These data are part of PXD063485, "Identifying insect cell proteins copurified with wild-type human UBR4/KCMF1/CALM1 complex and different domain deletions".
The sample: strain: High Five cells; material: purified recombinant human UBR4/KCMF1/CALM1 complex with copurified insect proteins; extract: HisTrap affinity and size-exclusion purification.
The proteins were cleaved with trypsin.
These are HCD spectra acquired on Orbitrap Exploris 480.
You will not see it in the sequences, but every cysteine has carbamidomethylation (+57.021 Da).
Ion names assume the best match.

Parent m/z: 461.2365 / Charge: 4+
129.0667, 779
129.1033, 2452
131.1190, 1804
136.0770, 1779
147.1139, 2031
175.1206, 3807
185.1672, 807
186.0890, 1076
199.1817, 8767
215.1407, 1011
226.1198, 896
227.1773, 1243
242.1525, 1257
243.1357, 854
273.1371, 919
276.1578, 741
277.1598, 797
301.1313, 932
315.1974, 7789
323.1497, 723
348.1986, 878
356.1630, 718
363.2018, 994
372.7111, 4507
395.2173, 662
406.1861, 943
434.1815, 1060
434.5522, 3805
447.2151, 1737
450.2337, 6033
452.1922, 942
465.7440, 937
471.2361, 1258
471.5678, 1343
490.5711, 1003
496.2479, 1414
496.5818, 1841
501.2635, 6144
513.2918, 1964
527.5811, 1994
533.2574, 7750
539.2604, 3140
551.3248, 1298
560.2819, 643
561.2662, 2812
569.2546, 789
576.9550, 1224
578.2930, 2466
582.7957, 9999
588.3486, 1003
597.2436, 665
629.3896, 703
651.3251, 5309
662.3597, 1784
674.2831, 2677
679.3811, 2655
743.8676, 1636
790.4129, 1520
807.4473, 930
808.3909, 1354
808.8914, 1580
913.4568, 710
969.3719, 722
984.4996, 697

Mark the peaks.
175.1206,y1 +R
629.3896,y5
315.1974,y5(2+)
372.7111,y6(2+) +D
465.7440,y8(2+) +AD
501.2635,y9(2+) +A
582.7957,y10(2+) +Y
651.3251,y11(2+) +H
434.5522,y11(3+)
743.8676,y13(2+) +GQ
496.2479,y13(3+)
808.3909,y14(2+) +E
539.2604,y14(3+)
576.9550,y15(3+) +I
227.1773,b2 +LI
513.2918,y4-17
913.4568,y8-17
984.4996,y9-17
199.1817,a2
186.0890,int(GQ)
215.1407,int(IE-28)
243.1357,int(IE)
273.1371,int(HY-28)
301.1313,int(HY)
323.1497,int(GQH)
452.1922,int(EGQH)
136.0770,imm Y
496.5818,y13(3+) isotope
808.8914,y14(2+) isotope

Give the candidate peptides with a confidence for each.
LIEGQHYAADDVAQRR (0.99)

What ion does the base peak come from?
That's y10(2+) at m/z 582.7957, in other words the last 10 residues (YAADDVAQRR), charge 2+.

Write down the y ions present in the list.
y1, y5, y6, y8, y9, y10, y11, y13, y14 and y15.

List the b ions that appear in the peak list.
b2.

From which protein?
Spectrin alpha chain isoform X1 (LOC113494614, A0A7E5VKL6), residues 537 to 552.